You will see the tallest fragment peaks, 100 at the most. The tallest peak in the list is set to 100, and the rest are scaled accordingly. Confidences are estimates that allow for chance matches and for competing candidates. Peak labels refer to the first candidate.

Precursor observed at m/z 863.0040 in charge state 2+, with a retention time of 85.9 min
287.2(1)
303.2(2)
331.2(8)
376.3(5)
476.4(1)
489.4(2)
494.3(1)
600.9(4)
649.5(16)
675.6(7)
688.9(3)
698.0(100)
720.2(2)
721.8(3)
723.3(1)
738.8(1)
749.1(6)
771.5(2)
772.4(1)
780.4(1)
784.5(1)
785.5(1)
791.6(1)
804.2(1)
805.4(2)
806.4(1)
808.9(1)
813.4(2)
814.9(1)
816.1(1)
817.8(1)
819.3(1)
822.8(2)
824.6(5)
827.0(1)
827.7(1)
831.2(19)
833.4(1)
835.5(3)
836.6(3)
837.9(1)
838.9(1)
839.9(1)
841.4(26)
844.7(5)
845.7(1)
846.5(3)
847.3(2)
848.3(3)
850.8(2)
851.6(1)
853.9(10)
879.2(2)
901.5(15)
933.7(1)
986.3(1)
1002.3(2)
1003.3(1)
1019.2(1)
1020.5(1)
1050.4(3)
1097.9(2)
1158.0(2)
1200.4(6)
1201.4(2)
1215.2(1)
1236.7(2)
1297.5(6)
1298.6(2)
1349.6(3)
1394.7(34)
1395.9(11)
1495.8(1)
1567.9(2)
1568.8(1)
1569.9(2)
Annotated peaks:
* 331.2 = b1
* 376.3 = y1
* 600.9 = y8²⁺
* 649.5 = y9²⁺
* 675.6 = y3
* 688.9 = y10-H2O²⁺
* 698.0 = y10²⁺
* 824.6 = b6
* 853.9 = prec-H2O²⁺
* 901.5 = y5
* 1002.3 = y6
* 1003.3 = y6 13C
* 1050.4 = b8
* 1297.5 = y9
* 1298.6 = y9 13C
* 1349.6 = b10
* 1394.7 = y10
* 1395.9 = y10 13C
Rank 1: [+229.1629]-TPPPTTPEWIK[+229.1629], 0.99
Modified residues: a TMT 6/10/11-plex tag on the N-terminus and a TMT 6/10/11-plex tag on K11; Matched intensity: 62%; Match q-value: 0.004; From protein: Sodium/potassium-transporting ATPase subunit alpha-1 (ATP1A1, P05023); Residues: 81-91; Cleavage: one end was not made by the enzyme; Residues whose order the peaks leave open: P4-T5, P7-E8, W9-I10

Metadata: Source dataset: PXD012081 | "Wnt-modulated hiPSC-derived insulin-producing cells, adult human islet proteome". Derived from Homo sapiens. Experimental condition: run type: fraction series; material: hiPSC-derived pancreatic endocrine cells and adult pancreatic islets (mixed in TMT pool); extract: basic pH reversed-phase peptide fraction. The proteins underwent trypsin digestion. Fragment spectra were generated by CID and measured on Orbitrap Fusion. Expect fragment mass errors of up to 0.5 m/z.